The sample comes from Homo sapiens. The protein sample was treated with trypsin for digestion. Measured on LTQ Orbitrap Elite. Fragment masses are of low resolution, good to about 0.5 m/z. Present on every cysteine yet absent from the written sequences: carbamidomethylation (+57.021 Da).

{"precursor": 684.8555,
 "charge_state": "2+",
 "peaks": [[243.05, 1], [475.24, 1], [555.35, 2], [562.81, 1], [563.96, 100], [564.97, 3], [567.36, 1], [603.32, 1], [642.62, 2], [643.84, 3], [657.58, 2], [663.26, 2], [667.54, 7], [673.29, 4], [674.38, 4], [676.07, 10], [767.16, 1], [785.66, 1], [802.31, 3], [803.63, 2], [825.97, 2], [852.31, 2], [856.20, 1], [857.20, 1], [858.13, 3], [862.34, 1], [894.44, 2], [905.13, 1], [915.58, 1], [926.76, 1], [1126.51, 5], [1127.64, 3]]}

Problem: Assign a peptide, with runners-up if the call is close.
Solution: LEPNLQAQMYR[+6.0201]
How sure: very strong, 99%
Lower-ranked matches: n/a

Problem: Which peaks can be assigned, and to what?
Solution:
  475.24 y3
  603.32 y4
  802.31 y6
  1126.51 y9
  563.96 y9^2+
  894.44 b8
  676.07 precursor-H2O^2+
  1127.64 y9 iso1

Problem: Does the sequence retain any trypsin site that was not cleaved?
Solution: There are none.

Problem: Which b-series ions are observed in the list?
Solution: b8.

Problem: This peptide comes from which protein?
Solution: AP-2 complex subunit alpha-2 (AP2A2, O94973), residues 907 to 917.

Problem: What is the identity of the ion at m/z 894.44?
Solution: At m/z 894.44 the ion is b8, which denotes the first 8 residues (LEPNLQAQ), charge 1+.